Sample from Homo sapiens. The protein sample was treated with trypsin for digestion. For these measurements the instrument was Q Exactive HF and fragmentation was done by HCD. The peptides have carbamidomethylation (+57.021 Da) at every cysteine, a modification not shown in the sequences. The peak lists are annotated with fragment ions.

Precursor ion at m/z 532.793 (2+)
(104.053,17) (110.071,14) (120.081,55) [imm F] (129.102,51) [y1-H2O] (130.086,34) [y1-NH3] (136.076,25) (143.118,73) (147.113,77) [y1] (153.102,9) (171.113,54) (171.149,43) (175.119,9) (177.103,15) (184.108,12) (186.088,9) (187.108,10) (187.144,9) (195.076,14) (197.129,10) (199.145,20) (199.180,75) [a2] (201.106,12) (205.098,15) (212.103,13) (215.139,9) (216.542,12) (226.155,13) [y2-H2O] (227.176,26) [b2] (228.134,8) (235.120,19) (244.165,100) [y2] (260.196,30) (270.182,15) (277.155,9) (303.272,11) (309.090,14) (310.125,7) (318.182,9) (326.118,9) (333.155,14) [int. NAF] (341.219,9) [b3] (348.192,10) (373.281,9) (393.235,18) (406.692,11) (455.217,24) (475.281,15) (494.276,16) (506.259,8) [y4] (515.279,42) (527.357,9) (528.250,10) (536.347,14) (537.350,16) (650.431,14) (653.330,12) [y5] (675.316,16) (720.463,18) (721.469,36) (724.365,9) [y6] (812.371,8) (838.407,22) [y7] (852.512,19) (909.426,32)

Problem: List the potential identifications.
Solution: LLNAFFDPK
Est. probability: 0.99
Apparently also in the isolation window: AVVVGFDPHFSYMK (3+), giving 171.113 is b2; 270.182 is b3; 528.250 is y4; 675.316 is y5; 812.371 is y6; 909.426 is y7